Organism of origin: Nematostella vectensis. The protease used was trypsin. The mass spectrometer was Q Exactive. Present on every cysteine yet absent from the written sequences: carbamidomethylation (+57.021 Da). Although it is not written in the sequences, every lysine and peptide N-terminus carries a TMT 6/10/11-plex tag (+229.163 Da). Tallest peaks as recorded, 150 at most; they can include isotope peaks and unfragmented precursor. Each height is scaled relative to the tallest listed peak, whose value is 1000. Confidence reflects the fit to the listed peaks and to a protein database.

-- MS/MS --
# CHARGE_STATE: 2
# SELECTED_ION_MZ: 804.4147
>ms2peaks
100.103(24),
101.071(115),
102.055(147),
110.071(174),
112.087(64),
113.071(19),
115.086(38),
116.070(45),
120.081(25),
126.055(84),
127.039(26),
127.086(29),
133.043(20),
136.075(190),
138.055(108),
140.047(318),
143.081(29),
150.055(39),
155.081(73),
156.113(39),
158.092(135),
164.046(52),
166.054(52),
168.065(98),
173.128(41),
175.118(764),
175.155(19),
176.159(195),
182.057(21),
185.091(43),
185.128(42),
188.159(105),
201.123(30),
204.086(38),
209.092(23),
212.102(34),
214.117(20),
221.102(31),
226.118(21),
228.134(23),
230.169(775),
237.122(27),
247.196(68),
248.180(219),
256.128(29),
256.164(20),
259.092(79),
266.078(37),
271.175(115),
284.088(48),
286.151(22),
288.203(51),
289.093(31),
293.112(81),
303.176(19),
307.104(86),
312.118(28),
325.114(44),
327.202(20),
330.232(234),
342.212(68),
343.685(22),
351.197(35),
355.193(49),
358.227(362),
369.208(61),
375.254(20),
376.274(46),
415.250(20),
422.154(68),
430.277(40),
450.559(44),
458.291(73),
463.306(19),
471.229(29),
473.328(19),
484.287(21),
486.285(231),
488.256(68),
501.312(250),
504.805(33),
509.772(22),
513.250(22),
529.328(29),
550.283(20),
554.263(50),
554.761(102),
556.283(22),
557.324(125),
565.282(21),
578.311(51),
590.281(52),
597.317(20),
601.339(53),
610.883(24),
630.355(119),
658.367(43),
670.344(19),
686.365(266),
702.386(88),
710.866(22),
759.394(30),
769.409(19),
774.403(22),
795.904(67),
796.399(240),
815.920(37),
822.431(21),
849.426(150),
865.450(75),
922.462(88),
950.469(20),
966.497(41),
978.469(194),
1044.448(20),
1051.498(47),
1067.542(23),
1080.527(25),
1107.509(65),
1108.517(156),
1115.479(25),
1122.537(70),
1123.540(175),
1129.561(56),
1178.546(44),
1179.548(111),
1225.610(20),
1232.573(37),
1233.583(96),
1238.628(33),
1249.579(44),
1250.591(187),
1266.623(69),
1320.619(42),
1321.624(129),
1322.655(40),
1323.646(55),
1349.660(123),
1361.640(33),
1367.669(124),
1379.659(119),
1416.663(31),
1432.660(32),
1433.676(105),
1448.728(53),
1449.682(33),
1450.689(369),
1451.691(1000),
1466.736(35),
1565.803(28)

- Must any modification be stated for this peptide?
  Modifications to report: none.

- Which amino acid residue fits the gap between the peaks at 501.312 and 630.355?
  The gap equals 129.043 and corresponds to glutamate (E), which has a residue mass of 129.043.

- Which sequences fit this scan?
  QQAEYEEAAALR
Certainty: 0.99

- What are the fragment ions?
  101.071: immonium Q
102.055: immonium E
112.087: immonium R-NH3
136.075: immonium Y
158.092: y1-NH3
175.118: y1
214.117: internal AAA
230.169: intact tag
256.164: internal AAL
271.175: y2-NH3
288.203: y2
327.202: internal AAAL
330.232: a1
342.212: y3-NH3
358.227: b1
422.154: internal EYE
430.277: y4
458.291: a2
484.287: y5-NH3
486.285: b2
501.312: y5
529.328: a3
557.324: b3
630.355: y6
658.367: a4
686.365: b4
759.394: y7
795.904: precursor-NH3^2+
849.426: b5
922.462: y8
950.469: a6
978.469: b6
1051.498: y9
1107.509: b7
1122.537: y10
1178.546: b8
1233.583: y11-NH3
1249.579: b9
1250.591: y11
1320.619: b10
1416.663: b11-NH3

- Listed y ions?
  y1, y2, y4, y5, y6, y7, y8, y9, y10 and y11.

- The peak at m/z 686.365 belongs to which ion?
  m/z 686.365 is due to b4, that is, the first 4 residues (QQAE), charge 1+.